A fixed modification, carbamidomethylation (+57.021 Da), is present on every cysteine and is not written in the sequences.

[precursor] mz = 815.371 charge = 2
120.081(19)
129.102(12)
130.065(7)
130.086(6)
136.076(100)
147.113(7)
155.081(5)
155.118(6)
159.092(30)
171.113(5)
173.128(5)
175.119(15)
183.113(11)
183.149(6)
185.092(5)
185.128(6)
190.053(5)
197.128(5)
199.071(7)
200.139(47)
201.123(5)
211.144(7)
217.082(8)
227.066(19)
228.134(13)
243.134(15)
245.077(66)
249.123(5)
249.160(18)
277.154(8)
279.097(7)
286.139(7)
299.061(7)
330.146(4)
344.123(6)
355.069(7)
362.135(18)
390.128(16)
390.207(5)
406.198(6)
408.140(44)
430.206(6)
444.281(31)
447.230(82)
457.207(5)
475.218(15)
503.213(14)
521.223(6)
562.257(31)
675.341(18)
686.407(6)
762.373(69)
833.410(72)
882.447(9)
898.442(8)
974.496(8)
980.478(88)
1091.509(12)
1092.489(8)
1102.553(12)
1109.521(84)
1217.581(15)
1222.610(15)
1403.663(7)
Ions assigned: {"175.12": "y1+", "390.21": "y3+", "447.23": "y4+", "562.26": "y5+", "675.34": "y6+", "762.37": "y7+", "833.41": "y8+", "980.48": "y9+", "1109.52": "y10+", "1222.61": "y11+", "245.08": "b2+", "408.14": "b3+", "521.22": "b4+", "430.21": "y4-NH3+", "1091.51": "y10-H2O+", "1092.49": "y10-NH3+", "227.07": "b2-H2O+", "390.13": "b3-H2O+", "503.21": "b4-H2O+", "217.08": "a2+", "173.13": "int. SL-CO", "183.11": "int. SL-H2O", "201.12": "int. SL", "243.13": "int. IE", "249.16": "int. YI-CO", "277.15": "int. YI", "279.10": "int. DY", "286.14": "int. LDG", "406.20": "int. YIE", "120.08": "immonium F", "136.08": "immonium Y"}
Proposed sequence: EDYIEFASLDGTNR - 99%
Theoretical neutral mass: 1628.7318 Da
Intensity explained: 72%
Backbone bonds with an ion: 11 of 13
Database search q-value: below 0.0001
From protein: Low density lipoprotein receptor-related protein 1Ab (LOC127376798, A0A8C4EJQ8)
Protein positions: 3210-3223
Protein's organism: Dicentrarchus labrax
Measured neutral mass: 1628.727 Da
Residues whose order the peaks leave open: E1-D2, T12-N13

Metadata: The sample material stems from Dicentrarchus labrax. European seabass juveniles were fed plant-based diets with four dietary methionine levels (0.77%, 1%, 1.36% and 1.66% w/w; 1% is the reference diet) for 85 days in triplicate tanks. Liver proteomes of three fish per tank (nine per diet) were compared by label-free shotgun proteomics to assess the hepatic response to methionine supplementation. Sample conditions: material: liver; time: 85 days of feeding. The proteins had been digested by trypsin. Acquisition was done on Q Exactive.